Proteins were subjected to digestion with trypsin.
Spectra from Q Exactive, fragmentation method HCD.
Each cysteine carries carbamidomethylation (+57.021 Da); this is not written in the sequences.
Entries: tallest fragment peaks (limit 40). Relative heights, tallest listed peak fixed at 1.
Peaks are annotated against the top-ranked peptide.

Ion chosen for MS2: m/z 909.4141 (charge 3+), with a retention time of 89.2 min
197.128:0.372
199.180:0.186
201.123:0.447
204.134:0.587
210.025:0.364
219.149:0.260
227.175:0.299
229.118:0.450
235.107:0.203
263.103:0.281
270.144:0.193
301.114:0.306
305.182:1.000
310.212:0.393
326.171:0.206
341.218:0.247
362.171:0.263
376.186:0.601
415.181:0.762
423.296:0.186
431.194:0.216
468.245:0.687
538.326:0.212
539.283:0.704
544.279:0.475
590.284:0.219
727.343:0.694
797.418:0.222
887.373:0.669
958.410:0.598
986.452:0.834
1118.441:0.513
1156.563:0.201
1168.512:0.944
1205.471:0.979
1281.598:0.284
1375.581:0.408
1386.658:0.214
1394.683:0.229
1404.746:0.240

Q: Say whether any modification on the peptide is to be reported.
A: None.

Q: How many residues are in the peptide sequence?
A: 26 residues in total.

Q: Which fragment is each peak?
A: {"a2": 201.123, "y2": 204.134, "b2": 229.118, "int(AY)": 235.107, "int(DF)": 263.103, "y5++": 270.144, "y3": 305.182, "int(DFV)": 362.171, "b3": 376.186, "y4": 468.245, "y5": 539.283, "b5": 590.284, "y7": 727.343, "y8": 887.373, "y9": 958.410, "y10": 1118.441, "y11": 1205.471, "y13": 1375.581}

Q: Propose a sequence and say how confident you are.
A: LDFVDFATGSLGQGLSCACGMAYTGK
Probability: 99%

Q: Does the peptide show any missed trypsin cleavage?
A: Zero.

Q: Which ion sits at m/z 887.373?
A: Peak at m/z 887.373, assigned y8: the last 8 residues (CGMAYTGK), charge 1+.

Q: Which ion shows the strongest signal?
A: The m/z 305.182 peak is y3, meaning the last 3 residues (TGK), charge 1+.

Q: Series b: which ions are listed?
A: b2, b3 and b5.